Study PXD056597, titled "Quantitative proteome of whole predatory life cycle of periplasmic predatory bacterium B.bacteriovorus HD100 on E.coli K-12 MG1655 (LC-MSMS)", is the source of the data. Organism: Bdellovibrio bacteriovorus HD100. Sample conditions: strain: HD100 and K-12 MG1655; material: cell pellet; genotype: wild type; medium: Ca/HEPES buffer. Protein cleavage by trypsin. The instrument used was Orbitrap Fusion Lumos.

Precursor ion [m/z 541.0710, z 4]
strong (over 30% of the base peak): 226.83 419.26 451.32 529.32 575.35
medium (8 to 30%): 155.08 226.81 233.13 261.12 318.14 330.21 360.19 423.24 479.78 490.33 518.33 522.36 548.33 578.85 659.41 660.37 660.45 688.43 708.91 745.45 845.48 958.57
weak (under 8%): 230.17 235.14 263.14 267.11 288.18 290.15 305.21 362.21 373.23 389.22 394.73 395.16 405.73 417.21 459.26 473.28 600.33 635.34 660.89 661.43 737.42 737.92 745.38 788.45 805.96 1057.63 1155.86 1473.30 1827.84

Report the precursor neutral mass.
2160.255 Da, i.e. (m/z − 1.00728) × 4.

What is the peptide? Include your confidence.
[TMTpro]-NVGLGPYVVIGEHAK[TMTpro] - confident

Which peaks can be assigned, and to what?
internal-GP (155.08), internal-PY-CO (233.13), internal-YV-CO (235.14), internal-PY (261.12), internal-YV (263.14), internal-EH (267.11), cleaved tag (305.21), internal-GPY (318.14), y3²⁺ (330.21), internal-PYV (360.19), internal-YVV (362.21), y4²⁺ (394.73), internal-GEHA (395.16), internal-GPYV (417.21), b1 (419.26), y5²⁺ (423.24), y1 (451.32), internal-PYVV (459.26), y6²⁺ (479.78), a2 (490.33), b2 (518.33), y2 (522.36), y7²⁺ (529.32), b3 (575.35), y8²⁺ (578.85), y3 (659.41), b4 (688.43), y10²⁺ (708.91), y11²⁺ (737.42), y11²⁺ iso1 (737.92), b5 (745.45), y4 (788.45), y5 (845.48), y6 (958.57), y7 (1057.63)

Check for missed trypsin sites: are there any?
No site was missed.

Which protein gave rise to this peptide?
UDP-3-O-acylglucosamine N-acyltransferase (lpxD, Q6MPA8), residues 128 to 142.

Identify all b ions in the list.
b1, b2, b3, b4 and b5.